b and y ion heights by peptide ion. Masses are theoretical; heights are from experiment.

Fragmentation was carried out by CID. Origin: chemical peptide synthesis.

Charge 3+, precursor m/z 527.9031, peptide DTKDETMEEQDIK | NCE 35
761.368;100% y6
632.325;70% y5
718.298;58% b12++
690.294;57% b6
446.708;44% y7++
475.692;41% b8++
683.314;36% y11++
661.756;36% b11++
821.335;32% b7
503.282;31% y4
381.187;29% y6++
411.171;20% b7++
260.197;17% y2
345.177;15% b3
345.651;15% b6++
375.224;14% y3
540.214;13% b9++
604.243;12% b10++
892.408;11% y7
589.246;9% b5
497.232;9% y8++
217.082;9% b2
950.377;8% b8
316.666;8% y5++
619.266;3% y10++
460.204;2% b4
1079.420;1% b9
1322.505;1% b11
252.145;1% y4++
295.127;1% b5++
733.838;1% y12++
230.606;1% b4++
561.753;1% y9++
173.092;1% b3++
1207.478;1% b10
993.456;1% y8
188.116;1% y3++

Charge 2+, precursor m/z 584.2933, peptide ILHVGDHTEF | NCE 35
501.754;100% b9++
471.209;42% y8++
463.303;27% b4
527.751;14% y9++
364.234;11% b3
648.262;10% y5
705.284;9% y6
437.233;8% b8++
804.352;8% y7
941.411;7% y8
1002.500;7% b9
520.324;6% b5
533.235;6% y4
873.458;5% b8
772.410;5% b7
635.351;4% b6
353.146;3% y6++
227.175;3% b2
318.179;2% b6++
166.086;2% y1
295.129;2% y2
396.177;1% y3
1054.495;1% y9
260.666;1% b5++

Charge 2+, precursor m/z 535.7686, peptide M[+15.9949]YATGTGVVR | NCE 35
689.394;100% y7
760.431;87% y8
382.143;54% b3
311.106;52% b2
588.346;45% y6
483.191;24% b4
430.277;12% y4
274.187;9% y2
531.325;7% y5
923.495;5% y9
641.260;4% b6
175.119;3% y1
896.418;3% b9
797.350;3% b8
373.256;2% y3
462.251;2% y9++
266.166;1% y5++
698.281;1% b7
380.719;1% y8++
345.201;1% y7++
540.212;1% b5

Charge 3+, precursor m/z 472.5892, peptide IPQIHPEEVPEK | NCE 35
651.838;100% y11++
414.211;15% y7++
603.312;11% y10++
589.346;6% b5
539.282;2% y9++
635.327;2% b11++
373.208;2% y3
827.415;1% y7
211.144;1% b2
339.203;1% b3
482.740;1% y8++
601.319;1% y5
408.224;1% b7++
1043.552;1% b9
522.280;1% b9++
964.473;1% y8
295.176;1% b5++
147.113;1% y1
452.287;1% b4
570.806;1% b10++
1077.557;1% y9
276.155;1% y2
730.362;1% y6
815.441;1% b7
686.398;1% b6
187.108;1% y3++
944.484;1% b8
301.163;1% y5++

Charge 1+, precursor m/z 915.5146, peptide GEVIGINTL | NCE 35
569.329;100% b6
784.420;91% b8
630.382;71% y6
683.372;33% b7
517.298;23% y5
729.451;21% y7
456.245;18% b5
399.224;5% b4
286.140;4% b3
347.193;3% y3
460.277;3% y4
858.493;1% y8

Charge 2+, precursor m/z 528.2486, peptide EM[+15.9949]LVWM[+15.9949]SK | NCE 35
567.260;100% y4
381.180;30% y3
666.328;17% y5
779.412;14% y6
234.145;4% y2
489.238;3% b4
390.169;3% b3
390.210;3% y6++
277.085;3% b2
822.352;1% b6
463.727;1% y7++
675.317;1% b5
909.384;1% b7
284.133;1% y4++
926.447;1% y7

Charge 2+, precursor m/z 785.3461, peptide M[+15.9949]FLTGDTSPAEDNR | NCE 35
701.321;100% y6
1162.497;93% y11
1061.449;75% y10
408.195;44% b3
889.401;35% y8
869.371;32% b8
1275.581;23% y12
509.243;20% b4
681.291;20% b6
295.111;19% b2
1004.428;18% y9
289.162;17% y2
404.189;13% y3
1281.530;11% b12
1166.503;10% b11
533.231;8% y4
638.294;6% y12++
1037.461;4% b10
604.269;4% y5
445.204;4% y8++
566.264;3% b5
1395.573;2% b13
502.718;2% y9++
711.828;2% y13++
581.752;1% y11++
788.353;1% y7
1422.650;1% y13
966.424;1% b9
531.228;1% y10++

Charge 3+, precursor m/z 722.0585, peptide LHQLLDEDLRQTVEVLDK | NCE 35
957.513;100% y16++
600.851;61% y10++
893.483;33% y15++
836.941;19% y14++
964.473;18% b8
251.150;14% b2
780.399;12% y13++
845.942;11% b14++
658.364;8% y11++
379.209;7% b3
1009.531;6% b17++
605.377;5% b5
952.018;5% b16++
702.403;4% y6
492.293;4% b4
895.476;4% b15++
474.292;4% y4
1026.042;3% y17++
781.420;3% b13++
603.335;3% y5
803.451;2% y7
931.509;2% y8
849.446;2% b7
544.309;2% y9++
1233.659;2% b10
681.362;2% b11++
617.333;2% b10++
425.227;1% b7++
1200.695;1% y10
375.224;1% y3
539.282;1% b9++
262.140;1% y2
1077.557;1% b9
466.258;1% y8++
1087.611;1% y9
303.192;1% b5++
1315.722;1% y11
402.229;1% y7++
302.171;1% y5++
351.705;1% y6++
1444.764;1% y12
1561.833;1% b13

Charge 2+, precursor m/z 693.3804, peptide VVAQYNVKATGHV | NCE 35
594.312;100% y11++
643.846;47% y12++
634.841;40% b12++
988.521;29% y9
825.458;22% y8
612.346;19% y6
675.346;16% b6
1187.617;13% y11
558.793;12% y10++
484.251;9% y5
1074.594;8% b10
774.414;7% b7
711.415;7% y7
494.764;6% y9++
973.547;5% b9
413.214;5% y4
413.233;5% y8++
1116.580;4% y10
561.303;4% b5
312.167;4% y3
1131.616;4% b11
398.240;4% b4
255.145;3% y2
199.144;2% b2
270.181;2% b3
902.509;2% b8
487.277;1% b9++
451.758;1% b8++
566.311;1% b11++
1286.685;1% y12

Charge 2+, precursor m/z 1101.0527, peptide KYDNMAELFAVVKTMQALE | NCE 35
1027.526;100% b18++
1381.682;82% b12
1282.614;77% b11
919.492;57% y8
820.423;55% y7
1018.560;48% y9
1183.545;42% b10
965.440;41% b8
1236.666;34% y11
1112.508;30% b9
970.984;29% b17++
1089.597;27% y10
852.356;23% b7
935.466;22% b16++
1349.750;22% y12
871.436;14% b15++
1794.913;13% y16
1509.777;12% b13
1549.829;12% y14
1478.792;12% y13
723.313;10% b6
1741.865;10% b15
1037.005;9% y18++
652.276;7% b5
545.302;7% y10++
407.193;6% b3
1610.825;6% b14
1909.940;5% y17
692.328;4% y6
755.392;4% b13++
460.240;4% y4
897.960;4% y16++
805.916;4% b14++
1680.870;3% y15
591.281;2% y5
521.235;2% b4
592.276;2% b10++
675.378;2% y12++
691.345;2% b12++
955.474;1% y17++
1869.924;1% b16
775.418;1% y14++
332.182;1% y3
1940.961;1% b17